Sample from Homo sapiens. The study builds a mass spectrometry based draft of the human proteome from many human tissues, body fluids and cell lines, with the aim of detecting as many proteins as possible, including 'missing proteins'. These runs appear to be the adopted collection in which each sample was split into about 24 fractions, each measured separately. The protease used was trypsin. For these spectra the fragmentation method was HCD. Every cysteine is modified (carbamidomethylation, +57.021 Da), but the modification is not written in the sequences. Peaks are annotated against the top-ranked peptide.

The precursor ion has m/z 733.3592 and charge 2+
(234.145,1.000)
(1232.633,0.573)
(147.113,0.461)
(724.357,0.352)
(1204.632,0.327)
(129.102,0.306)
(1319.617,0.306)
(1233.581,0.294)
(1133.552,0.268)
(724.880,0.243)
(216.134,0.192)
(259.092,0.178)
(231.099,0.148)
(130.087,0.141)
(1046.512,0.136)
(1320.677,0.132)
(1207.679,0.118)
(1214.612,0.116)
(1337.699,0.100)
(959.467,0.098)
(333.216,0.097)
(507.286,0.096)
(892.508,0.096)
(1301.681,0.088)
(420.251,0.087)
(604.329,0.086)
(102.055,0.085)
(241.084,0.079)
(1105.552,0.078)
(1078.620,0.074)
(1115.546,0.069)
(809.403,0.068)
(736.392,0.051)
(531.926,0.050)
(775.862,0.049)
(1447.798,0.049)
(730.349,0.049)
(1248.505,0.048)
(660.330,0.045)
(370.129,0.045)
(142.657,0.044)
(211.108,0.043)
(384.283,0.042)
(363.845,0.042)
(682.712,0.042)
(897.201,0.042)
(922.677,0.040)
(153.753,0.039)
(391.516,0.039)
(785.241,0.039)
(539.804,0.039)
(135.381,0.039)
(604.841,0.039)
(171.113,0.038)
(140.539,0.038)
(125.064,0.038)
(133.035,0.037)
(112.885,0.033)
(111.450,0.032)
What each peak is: 102.055: a_1, 129.102: y_1-18, 130.087: y_1-17, 147.113: y_1, 216.134: y_2-18, 231.099: a_2, 234.145: y_2, 241.084: b_2-18, 259.092: b_2, 333.216: y_3, 370.129: b_3-18, 420.251: y_4, 507.286: y_5, 539.804: y_10(2+), 604.329: y_11(2+), 660.330: y_12-17(2+), 724.357: parent-18(2+), 730.349: b_6, 736.392: y_7, 892.508: y_8, 959.467: b_8, 1319.617: b_12
Possible identities:
1) EEESVRTQSSVSK	99%
Monoisotopic mass: 1464.7056 Da | Share of listed intensity explained: 53% | Taxon: Homo sapiens | Measured neutral mass: 1464.704 Da | Order taken from the database: S4-V5, T7-Q8